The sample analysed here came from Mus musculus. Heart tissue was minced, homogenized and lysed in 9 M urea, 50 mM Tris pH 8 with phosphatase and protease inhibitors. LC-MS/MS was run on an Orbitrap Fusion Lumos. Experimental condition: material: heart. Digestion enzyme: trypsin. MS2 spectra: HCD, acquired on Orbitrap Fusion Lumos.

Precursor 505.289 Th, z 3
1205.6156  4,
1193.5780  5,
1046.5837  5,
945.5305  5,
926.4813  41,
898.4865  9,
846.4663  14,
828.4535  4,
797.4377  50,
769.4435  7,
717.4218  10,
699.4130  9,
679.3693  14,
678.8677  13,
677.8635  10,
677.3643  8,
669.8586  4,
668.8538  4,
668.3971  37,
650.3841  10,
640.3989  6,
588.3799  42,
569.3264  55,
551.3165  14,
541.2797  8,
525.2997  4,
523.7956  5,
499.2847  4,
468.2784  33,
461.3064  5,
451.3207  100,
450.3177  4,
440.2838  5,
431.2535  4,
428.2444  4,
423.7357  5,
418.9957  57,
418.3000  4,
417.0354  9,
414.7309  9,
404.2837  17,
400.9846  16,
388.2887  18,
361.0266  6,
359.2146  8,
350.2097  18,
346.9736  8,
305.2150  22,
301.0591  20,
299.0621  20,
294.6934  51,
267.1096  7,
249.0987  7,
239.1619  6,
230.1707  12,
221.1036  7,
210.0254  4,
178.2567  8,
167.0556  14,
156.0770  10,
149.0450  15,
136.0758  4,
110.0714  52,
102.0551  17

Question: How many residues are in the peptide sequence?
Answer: Length: 7 residues.

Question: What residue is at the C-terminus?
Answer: The residue is lysine (K).

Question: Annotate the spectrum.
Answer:
451.3207,y1
588.3799,y2
294.6934,y2^2
717.4218,y3
359.2146,y3^2
846.4663,y4
423.7357,y4^2
945.5305,y5
1046.5837,y6
523.7956,y6^2
468.2784,b1
569.3264,b2
668.3971,b3
797.4377,b4
926.4813,b5
699.4130,y3-H2O
350.2097,y3-H2O^2
828.4535,y4-H2O
414.7309,y4-H2O^2
551.3165,b2-H2O
650.3841,b3-H2O
440.2838,a1
640.3989,a3
769.4435,a4
898.4865,a5
499.2847,parent-H2O^3
249.0987,internal EH-H2O
267.1096,internal EH
102.0551,immonium E
110.0714,immonium H
136.0758,immonium Y
305.2150,whole tag

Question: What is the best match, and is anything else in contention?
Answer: [TMTpro]-YTVEEHK[TMTpro] - confident, 99%